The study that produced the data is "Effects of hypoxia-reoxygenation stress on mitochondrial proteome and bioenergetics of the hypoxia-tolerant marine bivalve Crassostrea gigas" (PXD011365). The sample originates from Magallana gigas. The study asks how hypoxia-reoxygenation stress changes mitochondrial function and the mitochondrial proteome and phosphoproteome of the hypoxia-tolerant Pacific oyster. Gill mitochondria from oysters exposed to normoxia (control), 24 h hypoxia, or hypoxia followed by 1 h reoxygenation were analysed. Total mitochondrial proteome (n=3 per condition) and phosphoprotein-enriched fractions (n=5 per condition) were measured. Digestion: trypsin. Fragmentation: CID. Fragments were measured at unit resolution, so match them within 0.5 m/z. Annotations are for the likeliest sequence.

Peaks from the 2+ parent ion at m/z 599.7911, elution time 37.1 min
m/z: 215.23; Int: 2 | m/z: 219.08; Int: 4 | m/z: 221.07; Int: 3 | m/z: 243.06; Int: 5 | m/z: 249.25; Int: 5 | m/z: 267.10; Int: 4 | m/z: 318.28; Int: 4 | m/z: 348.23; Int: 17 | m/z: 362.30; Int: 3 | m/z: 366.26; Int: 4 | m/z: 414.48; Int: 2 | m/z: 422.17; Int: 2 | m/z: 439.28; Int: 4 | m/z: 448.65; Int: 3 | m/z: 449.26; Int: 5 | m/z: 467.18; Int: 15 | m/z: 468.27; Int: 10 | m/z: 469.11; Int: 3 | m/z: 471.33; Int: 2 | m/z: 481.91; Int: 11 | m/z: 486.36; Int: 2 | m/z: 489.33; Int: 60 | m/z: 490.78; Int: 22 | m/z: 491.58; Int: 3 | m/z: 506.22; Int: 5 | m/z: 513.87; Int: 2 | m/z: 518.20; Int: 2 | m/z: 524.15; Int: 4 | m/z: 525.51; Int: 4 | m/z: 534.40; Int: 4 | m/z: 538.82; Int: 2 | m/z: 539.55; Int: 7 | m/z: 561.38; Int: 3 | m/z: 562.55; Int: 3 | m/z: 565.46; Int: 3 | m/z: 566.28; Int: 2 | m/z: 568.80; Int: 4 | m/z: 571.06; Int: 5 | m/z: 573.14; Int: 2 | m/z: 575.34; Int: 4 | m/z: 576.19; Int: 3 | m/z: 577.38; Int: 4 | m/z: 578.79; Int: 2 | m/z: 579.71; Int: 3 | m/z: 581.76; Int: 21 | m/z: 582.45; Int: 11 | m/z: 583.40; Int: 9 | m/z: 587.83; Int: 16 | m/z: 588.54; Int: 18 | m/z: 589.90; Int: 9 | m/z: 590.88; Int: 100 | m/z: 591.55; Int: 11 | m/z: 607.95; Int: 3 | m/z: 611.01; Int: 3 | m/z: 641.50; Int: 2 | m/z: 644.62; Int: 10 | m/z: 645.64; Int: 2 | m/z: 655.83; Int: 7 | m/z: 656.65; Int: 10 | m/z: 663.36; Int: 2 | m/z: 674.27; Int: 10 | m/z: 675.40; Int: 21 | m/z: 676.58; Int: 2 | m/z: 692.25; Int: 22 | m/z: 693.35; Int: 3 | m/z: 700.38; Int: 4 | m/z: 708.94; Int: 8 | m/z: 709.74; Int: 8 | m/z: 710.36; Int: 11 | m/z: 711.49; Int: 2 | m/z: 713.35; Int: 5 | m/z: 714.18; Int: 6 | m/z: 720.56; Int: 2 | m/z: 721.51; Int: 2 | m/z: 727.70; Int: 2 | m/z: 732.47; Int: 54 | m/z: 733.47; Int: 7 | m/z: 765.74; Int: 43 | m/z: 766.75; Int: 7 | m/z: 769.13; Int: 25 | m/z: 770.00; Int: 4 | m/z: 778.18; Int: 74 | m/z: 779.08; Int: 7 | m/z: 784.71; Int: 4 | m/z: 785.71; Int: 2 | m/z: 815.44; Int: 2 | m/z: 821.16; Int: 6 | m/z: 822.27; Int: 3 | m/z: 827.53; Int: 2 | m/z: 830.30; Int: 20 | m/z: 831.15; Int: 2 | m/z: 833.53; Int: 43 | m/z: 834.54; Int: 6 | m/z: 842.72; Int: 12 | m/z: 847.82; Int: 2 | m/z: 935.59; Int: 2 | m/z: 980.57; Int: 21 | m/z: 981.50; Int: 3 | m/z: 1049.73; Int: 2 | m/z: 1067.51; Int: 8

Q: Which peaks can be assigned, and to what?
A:
precursor-H2O^2+ 590.88
y5 489.33
y8 732.47
y9 833.53
y10^2+ 490.78
y7 675.40
y10 980.57
y6 588.54
b3-H2O 348.23
b4 467.18
y10-H2O^2+ 481.91
b7 710.36
y11 1067.51
y8 isotope 733.47
y9 isotope 834.54
b4-H2O 449.26
b5-H2O 506.22
b3 366.26
a4 439.28
b2 219.08
y10 isotope 981.50
b7 isotope 711.49
y5-H2O 471.33
y9-H2O 815.44
y7 isotope 676.58

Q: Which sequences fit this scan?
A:
- MSFTGSVPTGSK - 99%

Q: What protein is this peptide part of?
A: Aldehyde dehydrogenase domain-containing protein (A0A8W8MEV5), residues 276 to 287; the same sequence is also encoded elsewhere (other genes: 3).

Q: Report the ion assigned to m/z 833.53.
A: m/z 833.53 is due to y9, that is, the last 9 residues (TGSVPTGSK), charge 1+.

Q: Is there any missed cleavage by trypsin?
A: No missed sites.

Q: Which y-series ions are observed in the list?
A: y5, y6, y7, y8, y9, y10 and y11.